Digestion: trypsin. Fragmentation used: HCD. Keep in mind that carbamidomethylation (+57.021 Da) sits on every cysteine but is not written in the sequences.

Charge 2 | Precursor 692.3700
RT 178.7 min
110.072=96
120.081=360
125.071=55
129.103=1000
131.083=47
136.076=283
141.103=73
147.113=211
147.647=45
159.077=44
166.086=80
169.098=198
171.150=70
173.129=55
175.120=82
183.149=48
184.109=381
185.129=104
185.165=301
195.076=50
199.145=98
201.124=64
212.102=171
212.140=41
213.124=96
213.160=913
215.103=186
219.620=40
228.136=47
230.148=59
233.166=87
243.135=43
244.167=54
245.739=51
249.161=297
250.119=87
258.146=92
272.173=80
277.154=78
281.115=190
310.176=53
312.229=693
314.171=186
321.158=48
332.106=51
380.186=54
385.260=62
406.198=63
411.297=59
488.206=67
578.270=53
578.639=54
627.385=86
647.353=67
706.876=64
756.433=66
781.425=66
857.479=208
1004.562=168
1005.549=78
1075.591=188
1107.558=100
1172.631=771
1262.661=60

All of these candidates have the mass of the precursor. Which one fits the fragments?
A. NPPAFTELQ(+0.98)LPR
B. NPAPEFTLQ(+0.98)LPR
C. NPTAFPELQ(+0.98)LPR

A fits best.

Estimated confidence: almost certain, 99%
Peak labels:
1172.631	y10+
184.109	a2+
120.081	immonium F
857.479	y7+
1075.591	y9+
212.102	b2+
627.385	y5+
175.120	y1+
272.173	y2+
756.433	y6+
385.260	y3+
380.186	b4+
195.076	b2-NH3+